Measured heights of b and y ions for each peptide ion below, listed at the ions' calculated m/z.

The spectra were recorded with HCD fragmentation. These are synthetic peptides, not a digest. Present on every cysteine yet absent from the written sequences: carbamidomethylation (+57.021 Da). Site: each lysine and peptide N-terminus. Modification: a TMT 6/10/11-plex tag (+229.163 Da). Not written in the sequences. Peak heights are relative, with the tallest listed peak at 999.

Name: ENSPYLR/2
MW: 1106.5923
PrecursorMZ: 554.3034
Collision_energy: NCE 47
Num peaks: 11
175.12 999 y1
288.20 80 y2
359.21 270 b1
451.27 30 y3
473.26 370 b2
548.32 140 y4
560.29 879 b3
635.35 60 y5
657.34 40 b4
749.39 120 y6
820.40 120 b5

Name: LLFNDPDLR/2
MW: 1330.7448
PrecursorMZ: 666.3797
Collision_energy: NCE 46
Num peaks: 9
175.12 370 y1
288.20 999 y2
343.25 300 b1
403.23 10 y3
456.34 170 b2
500.28 150 y4
603.41 50 b3
717.45 30 b4
832.48 60 b5

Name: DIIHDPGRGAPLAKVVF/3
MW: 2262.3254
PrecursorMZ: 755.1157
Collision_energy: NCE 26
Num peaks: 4
345.20 10 b1
571.37 20 b3
720.95 999 y12^2
823.45 370 b5

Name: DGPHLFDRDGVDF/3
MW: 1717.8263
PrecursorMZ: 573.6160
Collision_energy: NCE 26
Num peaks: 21
166.09 200 y1
281.11 210 y2
318.67 999 b4^2
345.20 170 b1
375.21 420 b5^2
402.22 80 b2
448.75 50 b6^2
499.27 100 b3
506.26 50 b7^2
542.26 40 y9^2
584.31 40 b8^2
610.79 30 y10^2
636.33 170 b4
641.82 70 b9^2
670.33 70 b10^2
687.83 120 y12^2
719.87 310 b11^2
777.38 480 b12^2
823.36 120 y7
970.43 360 y8
1083.51 180 y9

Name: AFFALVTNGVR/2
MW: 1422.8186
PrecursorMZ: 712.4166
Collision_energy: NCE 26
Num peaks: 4
175.12 500 y1
301.21 999 b1
448.28 500 b2
1123.63 500 y10